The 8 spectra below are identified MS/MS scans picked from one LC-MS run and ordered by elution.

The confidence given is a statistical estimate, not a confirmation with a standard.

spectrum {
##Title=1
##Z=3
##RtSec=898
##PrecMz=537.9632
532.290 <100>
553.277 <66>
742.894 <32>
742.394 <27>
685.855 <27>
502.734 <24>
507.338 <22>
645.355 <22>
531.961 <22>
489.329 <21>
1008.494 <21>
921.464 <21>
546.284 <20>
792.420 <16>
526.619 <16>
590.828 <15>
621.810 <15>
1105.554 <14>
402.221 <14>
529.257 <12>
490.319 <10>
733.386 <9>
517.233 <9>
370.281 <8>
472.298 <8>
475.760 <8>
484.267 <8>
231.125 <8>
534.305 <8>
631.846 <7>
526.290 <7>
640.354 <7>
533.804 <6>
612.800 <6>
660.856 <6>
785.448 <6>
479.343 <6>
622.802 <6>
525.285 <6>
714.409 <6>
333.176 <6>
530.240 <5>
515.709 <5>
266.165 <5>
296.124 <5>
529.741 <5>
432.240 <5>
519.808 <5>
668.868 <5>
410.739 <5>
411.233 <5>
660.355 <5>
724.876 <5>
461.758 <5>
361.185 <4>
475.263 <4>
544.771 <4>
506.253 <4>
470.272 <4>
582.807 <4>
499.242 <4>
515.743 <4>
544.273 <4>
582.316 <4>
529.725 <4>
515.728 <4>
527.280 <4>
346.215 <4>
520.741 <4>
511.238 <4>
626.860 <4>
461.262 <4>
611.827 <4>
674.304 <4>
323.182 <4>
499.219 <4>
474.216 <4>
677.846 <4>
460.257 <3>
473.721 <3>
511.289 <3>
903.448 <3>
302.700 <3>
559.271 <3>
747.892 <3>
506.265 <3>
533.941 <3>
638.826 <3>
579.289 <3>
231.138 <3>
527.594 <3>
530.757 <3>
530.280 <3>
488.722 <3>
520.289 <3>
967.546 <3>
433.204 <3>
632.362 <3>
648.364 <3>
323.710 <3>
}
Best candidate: KIKHPSEFVNVGEK
Reliability: very high
Monoisotopic mass: 1610.8780 Da | Matched intensity: 72% | Measured neutral mass: 1610.868 Da
What each peak is: [(333.176, "y3+"), (432.240, "y4+"), (546.284, "y5+"), (645.355, "y6+"), (323.182, "y6++"), (792.420, "y7+"), (921.464, "y8+"), (1008.494, "y9+"), (1105.554, "y10+"), (553.277, "y10++"), (621.810, "y11++"), (685.855, "y12++"), (742.394, "y13++"), (370.281, "b3+"), (507.338, "b4+"), (302.700, "b5++"), (346.215, "b6++"), (410.739, "b7++"), (967.546, "b8+"), (484.267, "b8++"), (533.804, "b9++"), (590.828, "b10++"), (640.354, "b11++"), (668.868, "b12++"), (733.386, "b13++"), (529.257, "y5-NH3+"), (903.448, "y8-H2O+"), (544.273, "y10-H2O++"), (544.771, "y10-NH3++"), (612.800, "y11-H2O++"), (489.329, "b4-H2O+"), (490.319, "b4-NH3+"), (402.221, "b7-NH3++"), (475.263, "b8-H2O++"), (475.760, "b8-NH3++"), (525.285, "b9-NH3++"), (582.316, "b10-NH3++"), (631.846, "b11-NH3++"), (660.355, "b12-NH3++"), (724.876, "b13-NH3++"), (479.343, "a4+"), (531.961, "parent-H2O+++"), (532.290, "parent-NH3+++"), (361.185, "int(FVN)"), (460.257, "int(FVNV)"), (534.305, "b9++ isotope"), (660.856, "b12-NH3++ isotope"), (742.894, "y13++ isotope")]

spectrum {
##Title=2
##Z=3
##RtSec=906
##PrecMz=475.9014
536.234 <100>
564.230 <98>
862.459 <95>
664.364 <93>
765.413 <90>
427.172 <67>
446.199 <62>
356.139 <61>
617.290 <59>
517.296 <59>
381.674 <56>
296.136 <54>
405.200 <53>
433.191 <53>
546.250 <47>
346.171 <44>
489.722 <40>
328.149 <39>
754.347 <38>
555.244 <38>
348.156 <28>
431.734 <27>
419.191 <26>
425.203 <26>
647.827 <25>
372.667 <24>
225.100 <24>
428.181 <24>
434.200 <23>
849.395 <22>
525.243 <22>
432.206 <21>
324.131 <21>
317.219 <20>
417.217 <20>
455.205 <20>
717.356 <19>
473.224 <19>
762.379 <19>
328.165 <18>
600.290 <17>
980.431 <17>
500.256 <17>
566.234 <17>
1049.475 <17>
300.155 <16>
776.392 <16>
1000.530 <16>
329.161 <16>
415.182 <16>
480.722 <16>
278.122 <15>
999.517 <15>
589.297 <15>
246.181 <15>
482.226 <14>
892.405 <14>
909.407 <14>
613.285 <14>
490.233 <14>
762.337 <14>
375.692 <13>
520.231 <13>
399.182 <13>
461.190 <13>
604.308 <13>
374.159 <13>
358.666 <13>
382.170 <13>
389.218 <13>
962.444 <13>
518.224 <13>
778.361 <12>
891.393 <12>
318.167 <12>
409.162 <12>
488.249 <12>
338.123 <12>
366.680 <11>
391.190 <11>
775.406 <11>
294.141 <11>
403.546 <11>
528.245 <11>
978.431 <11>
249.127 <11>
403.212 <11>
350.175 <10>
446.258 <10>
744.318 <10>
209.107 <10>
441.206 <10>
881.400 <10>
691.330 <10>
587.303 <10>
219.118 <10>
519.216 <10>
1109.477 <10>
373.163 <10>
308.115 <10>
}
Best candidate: MSHAHPTFAEAVK
Reliability: very high
Monoisotopic mass: 1424.6871 Da | Matched intensity: 60% | Measured neutral mass: 1424.682 Da
What each peak is: [(246.181, "y2+"), (317.219, "y3+"), (446.258, "y4+"), (517.296, "y5+"), (664.364, "y6+"), (765.413, "y7+"), (862.459, "y8+"), (431.734, "y8++"), (999.517, "y9+"), (604.308, "y11++"), (403.212, "y11+++"), (647.827, "y12++"), (356.139, "b3+"), (427.172, "b4+"), (564.230, "b5+"), (762.337, "b7+"), (381.674, "b7++"), (909.407, "b8+"), (455.205, "b8++"), (980.431, "b9+"), (1109.477, "b10+"), (555.244, "b10++"), (338.123, "b3-H2O+"), (409.162, "b4-H2O+"), (744.318, "b7-H2O+"), (372.667, "b7-H2O++"), (891.393, "b8-H2O+"), (446.199, "b8-H2O++"), (962.444, "b9-H2O+"), (546.250, "b10-H2O++"), (328.149, "a3+"), (399.182, "a4+"), (536.234, "a5+"), (881.400, "a8+"), (278.122, "int(SHA-H2O)"), (296.136, "int(SHA)"), (300.155, "int(EAV)"), (348.156, "int(FAE)"), (419.191, "int(FAEA)"), (433.191, "int(SHAH)"), (617.290, "int(PTFAEA)"), (403.546, "y11+++ isotope")]

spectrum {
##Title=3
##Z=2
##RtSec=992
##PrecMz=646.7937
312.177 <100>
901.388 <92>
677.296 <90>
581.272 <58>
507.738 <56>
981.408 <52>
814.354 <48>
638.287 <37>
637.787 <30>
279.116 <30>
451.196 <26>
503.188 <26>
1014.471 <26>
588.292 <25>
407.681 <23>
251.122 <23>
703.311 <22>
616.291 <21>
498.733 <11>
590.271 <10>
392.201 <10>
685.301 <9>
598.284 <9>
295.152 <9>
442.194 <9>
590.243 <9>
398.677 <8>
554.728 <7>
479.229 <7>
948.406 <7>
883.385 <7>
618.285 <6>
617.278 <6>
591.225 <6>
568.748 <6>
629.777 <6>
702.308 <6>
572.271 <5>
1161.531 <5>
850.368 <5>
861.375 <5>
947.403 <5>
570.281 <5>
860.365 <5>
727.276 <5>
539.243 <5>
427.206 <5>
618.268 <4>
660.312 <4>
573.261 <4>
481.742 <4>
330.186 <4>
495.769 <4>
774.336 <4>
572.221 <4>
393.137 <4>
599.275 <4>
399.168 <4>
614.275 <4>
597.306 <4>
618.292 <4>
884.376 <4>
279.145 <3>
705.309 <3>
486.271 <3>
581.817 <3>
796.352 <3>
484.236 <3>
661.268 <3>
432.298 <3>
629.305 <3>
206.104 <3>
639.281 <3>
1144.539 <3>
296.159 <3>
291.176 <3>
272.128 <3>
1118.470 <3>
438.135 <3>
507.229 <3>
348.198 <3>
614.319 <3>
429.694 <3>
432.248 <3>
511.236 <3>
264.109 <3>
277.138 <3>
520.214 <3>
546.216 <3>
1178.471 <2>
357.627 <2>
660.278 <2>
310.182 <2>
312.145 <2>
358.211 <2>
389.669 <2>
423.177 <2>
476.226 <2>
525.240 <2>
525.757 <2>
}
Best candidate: MFLSHSYDHR
Reliability: very high
Monoisotopic mass: 1291.5768 Da | Matched intensity: 79% | Measured neutral mass: 1291.573 Da
What each peak is: [(312.177, "y2+"), (427.206, "y3+"), (590.271, "y4+"), (677.296, "y5+"), (814.354, "y6+"), (407.681, "y6++"), (901.388, "y7+"), (451.196, "y7++"), (1014.471, "y8+"), (507.738, "y8++"), (1161.531, "y9+"), (581.272, "y9++"), (279.116, "b2+"), (392.201, "b3+"), (479.229, "b4+"), (616.291, "b5+"), (703.311, "b6+"), (981.408, "b8+"), (1118.470, "b9+"), (295.152, "y2-NH3+"), (660.278, "y5-NH3+"), (796.352, "y6-H2O+"), (398.677, "y6-H2O++"), (399.168, "y6-NH3++"), (883.385, "y7-H2O+"), (442.194, "y7-H2O++"), (498.733, "y8-H2O++"), (572.271, "y9-H2O++"), (598.284, "b5-H2O+"), (685.301, "b6-H2O+"), (251.122, "a2+"), (588.292, "a5+"), (637.787, "parent-H2O++"), (638.287, "parent-NH3++"), (503.188, "int(HSYD)")]
Apparently also in the isolation window: IAC(+57.02)SSAYDNYK, 2+, precursor 646.28. Ions: y4+ 539.243, y5+ 702.308, y8+ 947.403, y10+ 1178.471

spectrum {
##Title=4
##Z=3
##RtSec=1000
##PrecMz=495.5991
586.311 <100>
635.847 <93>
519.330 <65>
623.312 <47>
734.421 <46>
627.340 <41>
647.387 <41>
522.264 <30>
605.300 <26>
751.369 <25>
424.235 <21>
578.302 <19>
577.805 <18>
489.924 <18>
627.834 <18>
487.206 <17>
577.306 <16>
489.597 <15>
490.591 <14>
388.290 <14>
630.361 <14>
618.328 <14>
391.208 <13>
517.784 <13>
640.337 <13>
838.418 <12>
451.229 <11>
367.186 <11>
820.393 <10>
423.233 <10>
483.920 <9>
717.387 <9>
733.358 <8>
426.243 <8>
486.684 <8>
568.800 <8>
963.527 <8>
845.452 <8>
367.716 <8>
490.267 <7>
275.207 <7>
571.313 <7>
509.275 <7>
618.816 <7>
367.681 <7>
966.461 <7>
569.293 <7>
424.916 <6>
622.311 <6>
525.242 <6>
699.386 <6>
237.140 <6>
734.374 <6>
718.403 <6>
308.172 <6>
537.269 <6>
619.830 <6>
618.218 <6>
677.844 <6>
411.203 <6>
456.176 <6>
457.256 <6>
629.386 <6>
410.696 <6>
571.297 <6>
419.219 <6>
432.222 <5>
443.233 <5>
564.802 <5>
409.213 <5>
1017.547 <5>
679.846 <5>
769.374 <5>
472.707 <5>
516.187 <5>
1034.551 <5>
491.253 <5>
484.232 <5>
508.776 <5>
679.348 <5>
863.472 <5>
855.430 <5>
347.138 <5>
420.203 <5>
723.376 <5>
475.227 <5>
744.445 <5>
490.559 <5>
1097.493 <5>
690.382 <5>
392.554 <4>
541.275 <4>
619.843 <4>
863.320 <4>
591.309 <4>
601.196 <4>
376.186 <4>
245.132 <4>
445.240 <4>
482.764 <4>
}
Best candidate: DVVHATQAQM(+15.99)LKK
Reliability: very high
Monoisotopic mass: 1483.7817 Da | Matched intensity: 56% | Measured neutral mass: 1483.775 Da
What each peak is: [(275.207, "y2+"), (388.290, "y3+"), (734.421, "y6+"), (367.716, "y6++"), (963.527, "y8+"), (1034.551, "y9+"), (517.784, "y9++"), (586.311, "y10++"), (635.847, "y11++"), (424.235, "y11+++"), (457.256, "y12+++"), (451.229, "b4+"), (522.264, "b5+"), (623.312, "b6+"), (751.369, "b7+"), (376.186, "b7++"), (1097.493, "b10+"), (717.387, "y6-NH3+"), (845.452, "y7-NH3+"), (423.233, "y7-NH3++"), (1017.547, "y9-NH3+"), (508.776, "y9-H2O++"), (509.275, "y9-NH3++"), (577.306, "y10-H2O++"), (577.805, "y10-NH3++"), (627.340, "y11-NH3++"), (605.300, "b6-H2O+"), (733.358, "b7-H2O+"), (367.186, "b7-H2O++"), (367.681, "b7-NH3++"), (723.376, "a7+"), (489.597, "parent-H2O+++"), (489.924, "parent-NH3+++"), (308.172, "int(VHA)"), (347.138, "int(AQM(+15.99))"), (578.302, "y10-NH3++ isotope")]

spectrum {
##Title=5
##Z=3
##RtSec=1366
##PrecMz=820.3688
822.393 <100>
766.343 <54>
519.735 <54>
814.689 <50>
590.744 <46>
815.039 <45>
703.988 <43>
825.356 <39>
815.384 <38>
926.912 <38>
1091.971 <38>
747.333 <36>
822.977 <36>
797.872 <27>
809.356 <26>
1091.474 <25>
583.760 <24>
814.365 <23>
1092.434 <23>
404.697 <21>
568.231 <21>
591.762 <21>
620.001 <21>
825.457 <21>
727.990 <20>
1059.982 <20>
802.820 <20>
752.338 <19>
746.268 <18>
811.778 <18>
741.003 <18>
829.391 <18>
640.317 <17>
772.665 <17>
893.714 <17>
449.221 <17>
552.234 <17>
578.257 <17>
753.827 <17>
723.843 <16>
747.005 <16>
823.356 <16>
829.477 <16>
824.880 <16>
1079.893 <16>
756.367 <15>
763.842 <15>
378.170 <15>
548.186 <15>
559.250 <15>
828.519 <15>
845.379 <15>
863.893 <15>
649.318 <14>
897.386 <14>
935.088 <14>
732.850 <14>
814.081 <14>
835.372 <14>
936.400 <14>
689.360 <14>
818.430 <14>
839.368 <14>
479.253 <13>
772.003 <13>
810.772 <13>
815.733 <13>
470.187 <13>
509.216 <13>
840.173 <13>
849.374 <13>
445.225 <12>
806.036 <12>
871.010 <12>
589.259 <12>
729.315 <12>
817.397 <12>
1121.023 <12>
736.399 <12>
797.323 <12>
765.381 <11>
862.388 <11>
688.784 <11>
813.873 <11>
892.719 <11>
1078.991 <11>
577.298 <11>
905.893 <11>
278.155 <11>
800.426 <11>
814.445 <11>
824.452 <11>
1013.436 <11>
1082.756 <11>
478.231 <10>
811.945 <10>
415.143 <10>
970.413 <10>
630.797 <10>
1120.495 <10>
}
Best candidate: YGEKEEVC(+57.02)NAIGAHHDEIEMK
Reliability: very high
Monoisotopic mass: 2458.0893 Da | Matched intensity: 30% | Measured neutral mass: 2458.085 Da
What each peak is: [(278.155, "y2+"), (649.318, "y5+"), (519.735, "y8++"), (583.760, "y10++"), (640.317, "y11++"), (732.850, "y13++"), (862.388, "y15++"), (926.912, "y16++"), (703.988, "y18+++"), (747.005, "y19+++"), (478.231, "b4+"), (835.372, "b7+"), (590.744, "b10++"), (905.893, "b16++"), (970.413, "b17++"), (1091.474, "b19++"), (747.333, "y6-NH3+"), (723.843, "y13-H2O++"), (589.259, "b5-H2O+"), (1092.434, "b9-NH3+"), (839.368, "b15-H2O++"), (897.386, "b16-NH3++"), (814.365, "parent-H2O+++"), (814.689, "parent-NH3+++"), (1091.971, "b19++ isotope")]

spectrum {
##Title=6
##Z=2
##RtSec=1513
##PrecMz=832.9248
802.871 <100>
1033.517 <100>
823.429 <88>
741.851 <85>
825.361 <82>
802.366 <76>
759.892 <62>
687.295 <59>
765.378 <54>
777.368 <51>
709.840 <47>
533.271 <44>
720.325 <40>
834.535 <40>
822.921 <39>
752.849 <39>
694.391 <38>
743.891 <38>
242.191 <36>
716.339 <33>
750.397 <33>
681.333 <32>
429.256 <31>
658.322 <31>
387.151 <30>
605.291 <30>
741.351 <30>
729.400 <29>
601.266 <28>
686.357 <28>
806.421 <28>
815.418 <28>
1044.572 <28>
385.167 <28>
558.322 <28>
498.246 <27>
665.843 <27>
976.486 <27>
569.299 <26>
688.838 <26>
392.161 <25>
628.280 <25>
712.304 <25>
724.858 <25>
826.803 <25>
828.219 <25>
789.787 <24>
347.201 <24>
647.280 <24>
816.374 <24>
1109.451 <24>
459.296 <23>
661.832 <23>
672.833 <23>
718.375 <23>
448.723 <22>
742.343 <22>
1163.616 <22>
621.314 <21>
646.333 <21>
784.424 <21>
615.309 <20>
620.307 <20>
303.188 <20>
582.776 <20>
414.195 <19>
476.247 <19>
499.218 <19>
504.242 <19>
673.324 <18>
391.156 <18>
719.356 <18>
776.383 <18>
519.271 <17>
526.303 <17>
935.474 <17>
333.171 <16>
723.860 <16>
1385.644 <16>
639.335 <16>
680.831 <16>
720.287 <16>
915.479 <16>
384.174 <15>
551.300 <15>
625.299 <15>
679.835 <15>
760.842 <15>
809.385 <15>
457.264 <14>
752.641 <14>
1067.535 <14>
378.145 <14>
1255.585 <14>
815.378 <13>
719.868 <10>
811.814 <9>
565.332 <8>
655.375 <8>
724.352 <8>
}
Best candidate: FENLKGSVEAATEAAK
Reliability: high
Monoisotopic mass: 1663.8417 Da | Matched intensity: 12% | Measured neutral mass: 1663.835 Da
What each peak is: [(519.271, "y5+"), (976.486, "y10+"), (1033.517, "y11+"), (391.156, "b3+"), (504.242, "b4+"), (776.383, "b7+"), (688.838, "b13++"), (724.352, "b14++"), (686.357, "y14-NH3++"), (750.397, "y15-H2O++"), (615.309, "b5-NH3+"), (679.835, "b13-H2O++"), (476.247, "a4+")]

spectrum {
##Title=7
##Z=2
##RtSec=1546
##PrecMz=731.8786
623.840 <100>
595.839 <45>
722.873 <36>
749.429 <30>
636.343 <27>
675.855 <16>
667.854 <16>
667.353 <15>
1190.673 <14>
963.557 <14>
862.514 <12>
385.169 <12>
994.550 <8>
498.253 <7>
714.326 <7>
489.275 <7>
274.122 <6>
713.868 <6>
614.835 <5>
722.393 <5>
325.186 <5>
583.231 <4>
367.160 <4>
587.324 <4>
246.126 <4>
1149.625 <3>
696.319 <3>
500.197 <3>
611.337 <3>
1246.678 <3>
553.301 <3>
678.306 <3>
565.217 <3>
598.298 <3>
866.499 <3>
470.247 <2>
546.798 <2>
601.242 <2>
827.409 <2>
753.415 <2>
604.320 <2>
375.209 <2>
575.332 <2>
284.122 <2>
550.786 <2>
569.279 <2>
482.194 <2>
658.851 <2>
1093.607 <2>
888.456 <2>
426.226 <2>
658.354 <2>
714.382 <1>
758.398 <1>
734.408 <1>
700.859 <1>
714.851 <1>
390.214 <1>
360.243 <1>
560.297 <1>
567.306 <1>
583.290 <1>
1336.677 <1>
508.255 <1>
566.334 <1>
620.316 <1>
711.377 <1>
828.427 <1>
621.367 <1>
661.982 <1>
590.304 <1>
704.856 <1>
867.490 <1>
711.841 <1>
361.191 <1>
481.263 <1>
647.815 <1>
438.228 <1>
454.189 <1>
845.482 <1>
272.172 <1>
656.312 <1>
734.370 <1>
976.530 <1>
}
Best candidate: ESPGETIIFEGRK
Reliability: very high
Monoisotopic mass: 1461.7464 Da | Matched intensity: 63% | Measured neutral mass: 1461.743 Da
What each peak is: [(489.275, "y4+"), (636.343, "y5+"), (749.429, "y6+"), (862.514, "y7+"), (963.557, "y8+"), (546.798, "y9++"), (1149.625, "y10+"), (1246.678, "y11+"), (623.840, "y11++"), (667.353, "y12++"), (500.197, "b5+"), (601.242, "b6+"), (714.326, "b7+"), (827.409, "b8+"), (845.482, "y7-NH3+"), (614.835, "y11-H2O++"), (658.354, "y12-H2O++"), (658.851, "y12-NH3++"), (583.231, "b6-H2O+"), (696.319, "b7-H2O+"), (722.873, "parent-H2O++"), (284.122, "int(PGE)"), (385.169, "int(PGET)"), (498.253, "int(PGETI)"), (611.337, "int(PGETII)"), (667.854, "y12++ isotope")]
Apparently also in the isolation window: IC(+57.02)PVQITVYKDK, 2+, precursor 732.40. Ions: b2+ 274.122, b5+ 598.298, b6+ 711.377, y6+ 753.415, y7+ 866.499, y8+ 994.550, y10+ 1190.673

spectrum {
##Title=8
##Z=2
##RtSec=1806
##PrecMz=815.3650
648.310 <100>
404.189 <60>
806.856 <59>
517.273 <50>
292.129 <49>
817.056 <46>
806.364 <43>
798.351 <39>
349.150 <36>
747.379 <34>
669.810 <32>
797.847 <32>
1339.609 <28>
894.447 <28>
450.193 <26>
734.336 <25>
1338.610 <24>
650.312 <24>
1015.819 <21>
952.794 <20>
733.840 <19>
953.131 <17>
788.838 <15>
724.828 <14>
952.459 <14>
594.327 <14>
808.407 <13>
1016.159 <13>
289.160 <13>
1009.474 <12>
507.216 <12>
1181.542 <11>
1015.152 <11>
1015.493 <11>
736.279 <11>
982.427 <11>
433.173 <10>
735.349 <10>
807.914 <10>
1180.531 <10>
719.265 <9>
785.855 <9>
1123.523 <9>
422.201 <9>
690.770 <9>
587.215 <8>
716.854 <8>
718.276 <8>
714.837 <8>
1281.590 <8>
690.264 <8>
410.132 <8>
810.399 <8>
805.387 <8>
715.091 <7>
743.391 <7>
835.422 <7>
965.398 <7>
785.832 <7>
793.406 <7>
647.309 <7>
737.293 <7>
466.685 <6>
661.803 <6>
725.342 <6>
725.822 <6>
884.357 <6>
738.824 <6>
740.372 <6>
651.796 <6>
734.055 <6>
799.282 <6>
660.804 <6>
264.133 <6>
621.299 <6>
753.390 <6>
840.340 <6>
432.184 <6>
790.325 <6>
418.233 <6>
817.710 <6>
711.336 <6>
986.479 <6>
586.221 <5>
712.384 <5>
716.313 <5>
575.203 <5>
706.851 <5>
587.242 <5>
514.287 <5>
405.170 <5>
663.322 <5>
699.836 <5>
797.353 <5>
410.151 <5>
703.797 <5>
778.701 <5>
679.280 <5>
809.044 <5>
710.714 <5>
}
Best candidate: YQGTGNDFVMIDNR
Reliability: very high
Monoisotopic mass: 1628.7253 Da | Matched intensity: 56% | Measured neutral mass: 1628.715 Da
What each peak is: [(289.160, "y2+"), (404.189, "y3+"), (517.273, "y4+"), (648.310, "y5+"), (747.379, "y6+"), (894.447, "y7+"), (1009.474, "y8+"), (1123.523, "y9+"), (1180.531, "y10+"), (1281.590, "y11+"), (1338.610, "y12+"), (669.810, "y12++"), (733.840, "y13++"), (292.129, "b2+"), (349.150, "b3+"), (450.193, "b4+"), (507.216, "b5+"), (736.279, "b7+"), (982.427, "b9+"), (660.804, "y12-H2O++"), (724.828, "y13-H2O++"), (432.184, "b4-H2O+"), (433.173, "b4-NH3+"), (718.276, "b7-H2O+"), (719.265, "b7-NH3+"), (965.398, "b9-NH3+"), (264.133, "a2+"), (422.201, "a4+"), (806.364, "parent-H2O++"), (806.856, "parent-NH3++"), (734.336, "y13++ isotope"), (1181.542, "y10+ isotope"), (1339.609, "y12+ isotope")]

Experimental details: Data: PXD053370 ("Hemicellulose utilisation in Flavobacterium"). Sample: Flavobacterium sp. F52. Proteins were proteolysed with trypsin. The experiment used Orbitrap Fusion as its mass spectrometer.